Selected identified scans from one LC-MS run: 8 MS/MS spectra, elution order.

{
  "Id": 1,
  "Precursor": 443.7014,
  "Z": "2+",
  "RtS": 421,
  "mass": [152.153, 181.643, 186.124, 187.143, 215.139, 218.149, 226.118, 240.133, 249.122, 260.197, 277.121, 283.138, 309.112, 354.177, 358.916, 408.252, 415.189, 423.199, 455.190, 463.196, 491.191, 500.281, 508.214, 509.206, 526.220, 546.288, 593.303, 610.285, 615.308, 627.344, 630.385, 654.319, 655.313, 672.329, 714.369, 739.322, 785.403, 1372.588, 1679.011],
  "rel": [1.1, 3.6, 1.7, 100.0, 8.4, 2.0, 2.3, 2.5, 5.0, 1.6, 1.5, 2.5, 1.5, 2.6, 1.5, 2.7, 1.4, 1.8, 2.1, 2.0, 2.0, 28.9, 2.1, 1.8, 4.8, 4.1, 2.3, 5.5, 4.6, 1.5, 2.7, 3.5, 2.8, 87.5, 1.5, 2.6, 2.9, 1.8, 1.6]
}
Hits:
#1 FESTM(ox)AGK 90%
Modified residues: oxidation on M5 | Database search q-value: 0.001 | Measured neutral mass: 885.388 Da | Residues whose order the peaks leave open: S3-K8
Fragment assignments: y6 = 610.285, a2 = 249.122, y6-CH4SO = 546.288, y7 = 739.322, y2-H2O = 186.124, b2 = 277.121

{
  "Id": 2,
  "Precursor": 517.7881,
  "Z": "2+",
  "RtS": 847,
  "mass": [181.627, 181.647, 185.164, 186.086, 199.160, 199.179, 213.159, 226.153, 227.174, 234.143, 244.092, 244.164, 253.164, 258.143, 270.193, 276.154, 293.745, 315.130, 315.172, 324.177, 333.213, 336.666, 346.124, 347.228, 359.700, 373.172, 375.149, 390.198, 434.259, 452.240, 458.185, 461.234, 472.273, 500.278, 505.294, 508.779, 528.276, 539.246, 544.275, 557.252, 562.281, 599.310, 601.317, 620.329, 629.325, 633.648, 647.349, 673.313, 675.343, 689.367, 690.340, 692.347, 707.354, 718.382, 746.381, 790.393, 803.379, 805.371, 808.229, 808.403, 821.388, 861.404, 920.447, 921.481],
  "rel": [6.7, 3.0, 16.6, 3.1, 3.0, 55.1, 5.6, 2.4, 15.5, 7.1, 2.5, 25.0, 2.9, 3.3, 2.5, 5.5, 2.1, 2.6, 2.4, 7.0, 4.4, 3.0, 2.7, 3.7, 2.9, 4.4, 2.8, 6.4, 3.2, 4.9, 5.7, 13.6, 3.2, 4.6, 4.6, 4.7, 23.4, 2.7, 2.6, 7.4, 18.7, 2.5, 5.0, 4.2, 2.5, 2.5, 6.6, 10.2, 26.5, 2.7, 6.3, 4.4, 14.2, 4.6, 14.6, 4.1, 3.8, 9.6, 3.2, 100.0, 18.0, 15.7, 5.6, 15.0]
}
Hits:
#1 IITSDATVSK 85%
#2 ILTSDATVSK 10%
Modified residues: none | Measured neutral mass: 1033.562 Da | Residues whose order the peaks leave open: S9-K10
Fragment assignments (first sequence): y8 = 808.403, a2 = 199.179, b2 = 227.174, y9 = 921.481, y7 = 707.354, y2 = 234.143, b6 = 601.317, y9-H2O²⁺ = 452.240, prec-H2O²⁺ = 508.779, y5 = 505.294, y3 = 333.213, y6 = 620.329, y8-H2O = 790.393, y4 = 434.259, TSDA internal = 375.149
Likely interfering peptide: IREEFADQTANEK [z=3] - b2 = 270.193, y2 = 276.154, y3 = 390.198, y4 = 461.234, b4 = 528.276, y5 = 562.281, b5 = 675.343, y6 = 690.340, b6 = 746.381, y7 = 805.371, b7 = 861.404

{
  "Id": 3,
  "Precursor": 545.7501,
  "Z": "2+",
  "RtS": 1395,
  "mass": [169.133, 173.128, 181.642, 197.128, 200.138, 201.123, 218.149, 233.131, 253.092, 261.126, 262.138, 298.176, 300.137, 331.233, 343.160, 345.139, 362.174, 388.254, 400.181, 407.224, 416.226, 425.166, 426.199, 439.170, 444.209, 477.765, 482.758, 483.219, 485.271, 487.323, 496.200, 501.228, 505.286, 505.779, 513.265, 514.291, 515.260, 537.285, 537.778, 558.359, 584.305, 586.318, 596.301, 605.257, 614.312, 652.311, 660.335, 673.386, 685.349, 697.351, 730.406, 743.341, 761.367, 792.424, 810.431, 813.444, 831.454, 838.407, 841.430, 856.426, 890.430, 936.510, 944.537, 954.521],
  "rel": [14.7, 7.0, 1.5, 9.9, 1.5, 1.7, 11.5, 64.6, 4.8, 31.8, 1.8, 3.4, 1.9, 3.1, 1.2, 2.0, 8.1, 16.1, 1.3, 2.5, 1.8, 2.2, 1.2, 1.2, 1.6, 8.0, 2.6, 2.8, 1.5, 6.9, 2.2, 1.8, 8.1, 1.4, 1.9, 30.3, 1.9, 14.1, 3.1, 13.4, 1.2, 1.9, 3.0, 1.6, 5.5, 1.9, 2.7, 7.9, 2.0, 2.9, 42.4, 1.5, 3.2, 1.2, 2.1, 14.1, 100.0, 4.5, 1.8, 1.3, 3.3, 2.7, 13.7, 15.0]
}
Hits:
#1 DHWNYLDK 85%
Modified residues: none | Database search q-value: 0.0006 | Measured neutral mass: 1089.486 Da | Residues whose order the peaks leave open: D1-H2, N4-L6, D7-K8
Fragment assignments: b2 = 253.092, y6 = 838.407, y2 = 262.138, b3 = 439.170

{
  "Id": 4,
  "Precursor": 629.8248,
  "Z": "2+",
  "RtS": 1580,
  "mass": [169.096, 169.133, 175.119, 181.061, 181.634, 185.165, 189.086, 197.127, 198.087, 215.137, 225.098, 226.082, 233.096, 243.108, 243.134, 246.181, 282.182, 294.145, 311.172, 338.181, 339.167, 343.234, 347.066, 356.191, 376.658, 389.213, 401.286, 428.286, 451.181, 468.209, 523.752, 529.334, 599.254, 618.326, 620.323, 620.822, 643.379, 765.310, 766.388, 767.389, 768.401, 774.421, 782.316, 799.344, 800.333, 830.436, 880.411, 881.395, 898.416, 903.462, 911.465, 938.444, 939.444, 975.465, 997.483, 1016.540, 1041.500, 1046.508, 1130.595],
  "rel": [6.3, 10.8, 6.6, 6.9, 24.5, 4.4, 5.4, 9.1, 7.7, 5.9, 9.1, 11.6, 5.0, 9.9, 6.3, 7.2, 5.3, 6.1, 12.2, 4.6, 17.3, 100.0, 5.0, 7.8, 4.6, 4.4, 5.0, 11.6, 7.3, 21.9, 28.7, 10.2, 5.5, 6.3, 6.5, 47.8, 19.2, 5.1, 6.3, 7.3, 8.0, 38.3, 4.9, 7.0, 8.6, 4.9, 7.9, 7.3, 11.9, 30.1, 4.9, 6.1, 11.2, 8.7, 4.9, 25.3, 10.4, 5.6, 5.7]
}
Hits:
#1 QNLEMNSVPVK 99%
Modified residues: none | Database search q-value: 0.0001 | Measured neutral mass: 1257.635 Da | Residues whose order the peaks leave open: S7-V8, V10-K11
Fragment assignments: y3 = 343.234, prec-H2O²⁺ = 620.822, y7 = 774.421, y8 = 903.462, y9 = 1016.540, b4-NH3 = 468.209, y6 = 643.379, b3-NH3 = 339.167, b8-H2O = 898.416, b2-NH3 = 226.082, VP-CO internal = 169.133, y5 = 529.334, b2 = 243.108, b2-H2O = 225.098, VP internal = 197.127, b7-NH3 = 800.333, b3 = 356.191, y2 = 246.181, b7-H2O = 799.344, LE internal = 243.134, LE-CO internal = 215.137, y10 = 1130.595, b5-NH3 = 599.254, b3-H2O = 338.181

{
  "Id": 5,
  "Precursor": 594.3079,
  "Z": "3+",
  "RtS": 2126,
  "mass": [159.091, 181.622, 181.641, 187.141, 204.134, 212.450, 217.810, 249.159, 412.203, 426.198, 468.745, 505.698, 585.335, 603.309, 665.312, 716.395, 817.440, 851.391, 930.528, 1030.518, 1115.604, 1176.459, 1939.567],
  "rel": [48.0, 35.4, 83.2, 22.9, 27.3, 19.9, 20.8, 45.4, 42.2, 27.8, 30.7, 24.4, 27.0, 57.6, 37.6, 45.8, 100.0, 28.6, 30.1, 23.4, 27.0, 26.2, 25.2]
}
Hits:
#1 LYNHHWITLDNGLGK 90%
Modified residues: none | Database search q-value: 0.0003 | Measured neutral mass: 1779.902 Da | Residues whose order the peaks leave open: L1-H5, D10-L13, G14-K15
Fragment assignments: y8 = 817.440, y6 = 603.309, immonium W = 159.091, y7 = 716.395, a2 = 249.159, b5 = 665.312, y9 = 930.528, b6 = 851.391, b6²⁺ = 426.198, y2 = 204.134

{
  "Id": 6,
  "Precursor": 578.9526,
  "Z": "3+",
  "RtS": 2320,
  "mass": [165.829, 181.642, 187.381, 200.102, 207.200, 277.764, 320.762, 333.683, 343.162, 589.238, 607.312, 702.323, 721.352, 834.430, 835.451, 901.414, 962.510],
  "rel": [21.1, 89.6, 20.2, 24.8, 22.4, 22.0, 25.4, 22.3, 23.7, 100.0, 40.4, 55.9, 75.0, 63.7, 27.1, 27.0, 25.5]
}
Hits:
#1 SHSNYLAQINIDMTK 90%
Modified residues: none | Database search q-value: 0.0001 | Measured neutral mass: 1733.836 Da | Residues whose order the peaks leave open: S1-Y5, I11-K15
Fragment assignments: b5 = 589.238, y6 = 721.352, y7 = 834.430, b6 = 702.323, y5 = 607.312, b8 = 901.414, y8 = 962.510, AQ internal = 200.102, NID internal = 343.162

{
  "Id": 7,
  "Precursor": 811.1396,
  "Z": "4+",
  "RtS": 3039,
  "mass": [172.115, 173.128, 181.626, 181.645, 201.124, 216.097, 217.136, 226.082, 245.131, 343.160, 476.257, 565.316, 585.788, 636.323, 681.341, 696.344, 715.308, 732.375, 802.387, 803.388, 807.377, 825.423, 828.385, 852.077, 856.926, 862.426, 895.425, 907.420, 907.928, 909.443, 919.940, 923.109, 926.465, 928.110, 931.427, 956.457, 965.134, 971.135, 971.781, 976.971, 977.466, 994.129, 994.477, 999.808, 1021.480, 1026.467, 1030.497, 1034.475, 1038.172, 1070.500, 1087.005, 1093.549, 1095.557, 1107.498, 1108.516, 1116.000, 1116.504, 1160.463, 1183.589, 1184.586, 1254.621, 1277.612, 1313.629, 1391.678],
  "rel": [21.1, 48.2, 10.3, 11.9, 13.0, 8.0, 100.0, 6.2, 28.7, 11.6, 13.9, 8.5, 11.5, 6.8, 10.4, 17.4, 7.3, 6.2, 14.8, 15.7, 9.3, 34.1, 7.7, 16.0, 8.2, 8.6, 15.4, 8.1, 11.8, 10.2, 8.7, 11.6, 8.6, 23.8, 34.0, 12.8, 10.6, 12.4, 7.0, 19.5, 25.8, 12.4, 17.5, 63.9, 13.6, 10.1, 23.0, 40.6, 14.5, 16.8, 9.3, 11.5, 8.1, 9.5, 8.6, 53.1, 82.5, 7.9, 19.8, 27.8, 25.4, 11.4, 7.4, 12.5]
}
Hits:
#1 MISQGTAGEGDKDTFVAAAHALNMPYYQVR 90%
Modified residues: none | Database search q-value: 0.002 | Measured neutral mass: 3240.529 Da | Residues whose order the peaks leave open: M1-I2, S3-Q4, G5-D11, K12-A19, P25-Y26, Y27-R30
Fragment assignments: a2 = 217.136, y28³⁺ = 999.808, y6 = 825.423, b2 = 245.131, y9 iso1 = 1184.586, y10 = 1254.621, y26³⁺ = 928.110, y9 = 1183.589, b20²⁺ = 994.477, y11²⁺ = 696.344, y8 = 1070.500, b21-NH3²⁺ = 1021.480, y7 = 956.457, y11 = 1391.678, y4 = 565.316, y19³⁺ = 732.375
Likely interfering peptide: YHGEVEIGC(cam)DGSVVEYYPGFR [z=3] - y4 = 476.257, y6 = 802.387, b7 = 828.385, y7 = 931.427, y8 = 1030.497, b10 = 1160.463

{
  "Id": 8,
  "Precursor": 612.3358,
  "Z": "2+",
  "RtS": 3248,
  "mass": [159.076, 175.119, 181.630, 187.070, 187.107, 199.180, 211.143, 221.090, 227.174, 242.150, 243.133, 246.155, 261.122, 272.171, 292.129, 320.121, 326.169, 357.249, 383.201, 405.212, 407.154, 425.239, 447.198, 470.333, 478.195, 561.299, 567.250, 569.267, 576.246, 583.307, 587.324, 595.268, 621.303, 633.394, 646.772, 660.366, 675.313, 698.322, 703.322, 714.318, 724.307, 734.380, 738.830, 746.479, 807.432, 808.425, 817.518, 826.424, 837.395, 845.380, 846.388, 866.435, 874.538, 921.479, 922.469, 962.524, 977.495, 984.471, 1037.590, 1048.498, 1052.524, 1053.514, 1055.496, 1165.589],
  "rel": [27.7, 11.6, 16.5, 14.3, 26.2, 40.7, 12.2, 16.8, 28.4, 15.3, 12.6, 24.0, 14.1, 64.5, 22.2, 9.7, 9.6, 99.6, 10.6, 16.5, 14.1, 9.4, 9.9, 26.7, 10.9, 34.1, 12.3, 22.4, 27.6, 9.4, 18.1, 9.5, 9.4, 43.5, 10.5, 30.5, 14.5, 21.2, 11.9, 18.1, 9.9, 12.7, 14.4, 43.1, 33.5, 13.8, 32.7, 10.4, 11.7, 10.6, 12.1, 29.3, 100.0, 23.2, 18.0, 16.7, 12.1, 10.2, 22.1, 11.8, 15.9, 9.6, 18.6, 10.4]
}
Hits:
#1 DAYGAIYLPLK 99%
Modified residues: none | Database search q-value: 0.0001 | Measured neutral mass: 1222.657 Da | Residues whose order the peaks leave open: D1-A2, P9-K11
Fragment assignments: y8 = 874.538, y3 = 357.249, y5 = 633.394, y6 = 746.479, y7 = 817.518, a2 = 159.076, y4 = 470.333, AYG internal = 292.129, y9 = 1037.590, YGAI internal = 405.212, GAI internal = 242.150, b2 = 187.070, b4 = 407.154, b5 = 478.195

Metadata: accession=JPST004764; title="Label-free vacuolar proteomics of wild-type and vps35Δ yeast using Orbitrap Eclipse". Taxonomy: Saccharomyces cerevisiae. The sample: strain: BY4741; material: isolated vacuoles; genotype: vps35 deletion; time: stationary phase. Cleavage enzyme: trypsin. Spectra from Orbitrap Eclipse, fragmentation method HCD.